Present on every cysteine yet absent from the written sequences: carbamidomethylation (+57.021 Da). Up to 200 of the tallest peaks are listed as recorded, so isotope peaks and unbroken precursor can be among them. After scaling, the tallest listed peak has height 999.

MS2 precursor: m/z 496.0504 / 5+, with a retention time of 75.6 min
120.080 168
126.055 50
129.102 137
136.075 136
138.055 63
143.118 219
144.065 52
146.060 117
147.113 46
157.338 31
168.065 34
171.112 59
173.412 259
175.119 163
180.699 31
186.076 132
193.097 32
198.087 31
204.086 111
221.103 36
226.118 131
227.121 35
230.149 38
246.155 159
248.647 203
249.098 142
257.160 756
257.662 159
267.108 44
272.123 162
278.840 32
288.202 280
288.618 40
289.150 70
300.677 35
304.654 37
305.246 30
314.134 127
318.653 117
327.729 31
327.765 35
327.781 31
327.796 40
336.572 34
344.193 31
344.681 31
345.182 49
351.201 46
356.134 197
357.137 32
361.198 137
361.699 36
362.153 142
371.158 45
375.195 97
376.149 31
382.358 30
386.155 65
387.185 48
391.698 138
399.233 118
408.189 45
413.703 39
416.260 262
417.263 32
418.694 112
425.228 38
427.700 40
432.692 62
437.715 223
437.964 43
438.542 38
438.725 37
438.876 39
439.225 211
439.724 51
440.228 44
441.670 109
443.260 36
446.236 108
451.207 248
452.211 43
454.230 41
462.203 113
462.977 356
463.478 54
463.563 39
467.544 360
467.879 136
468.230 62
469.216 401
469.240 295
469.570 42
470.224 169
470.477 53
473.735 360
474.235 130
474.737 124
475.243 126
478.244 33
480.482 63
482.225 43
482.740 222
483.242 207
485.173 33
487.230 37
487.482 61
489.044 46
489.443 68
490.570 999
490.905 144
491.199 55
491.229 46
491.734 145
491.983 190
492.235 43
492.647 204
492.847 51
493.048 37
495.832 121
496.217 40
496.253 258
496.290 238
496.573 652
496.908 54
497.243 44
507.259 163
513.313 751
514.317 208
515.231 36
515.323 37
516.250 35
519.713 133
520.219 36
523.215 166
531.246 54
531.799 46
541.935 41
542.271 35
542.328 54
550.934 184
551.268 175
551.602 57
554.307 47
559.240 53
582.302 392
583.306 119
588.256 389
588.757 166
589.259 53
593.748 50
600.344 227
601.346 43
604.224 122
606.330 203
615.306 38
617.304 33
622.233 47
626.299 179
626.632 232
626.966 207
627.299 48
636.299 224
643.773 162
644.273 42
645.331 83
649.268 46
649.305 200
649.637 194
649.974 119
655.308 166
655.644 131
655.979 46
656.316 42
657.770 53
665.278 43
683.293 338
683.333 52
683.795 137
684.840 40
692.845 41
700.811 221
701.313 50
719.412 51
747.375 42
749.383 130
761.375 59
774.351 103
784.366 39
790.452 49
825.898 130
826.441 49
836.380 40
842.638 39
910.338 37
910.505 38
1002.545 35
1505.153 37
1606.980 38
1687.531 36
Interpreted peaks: y1 = 175.119 | y2 = 288.202 | y3 = 416.260 | y4 = 513.313 | y4++ = 257.160 | y5 = 600.344 | y5++ = 300.677 | y7 = 826.441 | y8++ = 478.244 | y10++ = 615.306 | b2 = 249.098 | b3 = 386.155 | b4 = 523.215 | b5 = 636.299 | b5++ = 318.653 | b6 = 749.383 | b6++ = 375.195 | b7++ = 439.225 | b8++ = 482.740 | b12++ = 692.845 | b13++ = 761.375 | b14++ = 825.898 | b14+++ = 550.934 | b16+++ = 626.299 | b17+++ = 655.308 | y3-NH3 = 399.233 | y4-NH3++ = 248.647 | y8-H2O++ = 469.240 | b8-H2O++ = 473.735 | a2 = 221.103 | p-NH3^5 = 492.647 | internal PES = 314.134 | internal SHH = 362.153 | internal SHHE = 491.199 | y4++ isotope = 257.662 | y3 isotope = 417.263 | b7++ isotope = 439.724 | b7++ 2nd isotope = 440.228 | b8-H2O++ isotope = 474.235 | b8-H2O++ 2nd isotope = 474.737 | b8-H2O++ 3rd isotope = 475.243 | b8++ isotope = 483.242 | p-NH3^5 isotope = 492.847 | p-NH3^5 2nd isotope = 493.048 | y4 isotope = 514.317 | y4 2nd isotope = 515.323 | b14+++ isotope = 551.268 | b14+++ 2nd isotope = 551.602 | y5 isotope = 601.346 | b16+++ isotope = 626.632 | b16+++ 2nd isotope = 626.966 | b16+++ 3rd isotope = 627.299 | b17+++ isotope = 655.644 | b17+++ 2nd isotope = 655.979 | b17+++ 3rd isotope = 656.316
Plausible peptides:
1. [Gln->pyro-Glu]-QHHHLLQSPVSHHEPESPQLR | 99%
PTMs: cyclisation to pyroglutamate on the N-terminus; Formula: C108H162N36O32; Mass error: +0.0 ppm; Bonds covered: 16 of 20; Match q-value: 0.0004; Protein's organism: Homo sapiens; Measured neutral mass: 2475.216 Da; Residues the ladder does not order: Q1-H2, P9-S11, P15-E16

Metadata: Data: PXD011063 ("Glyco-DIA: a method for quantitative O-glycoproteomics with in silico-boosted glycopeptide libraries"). The sample under study is from Homo sapiens. Conditions of this sample: material: cells; extract: tryptic digest, VVA lectin enrichment (Tn glycopeptides). The proteins had been digested by trypsin. Tandem mass spectra were obtained on Orbitrap Fusion by means of HCD fragmentation.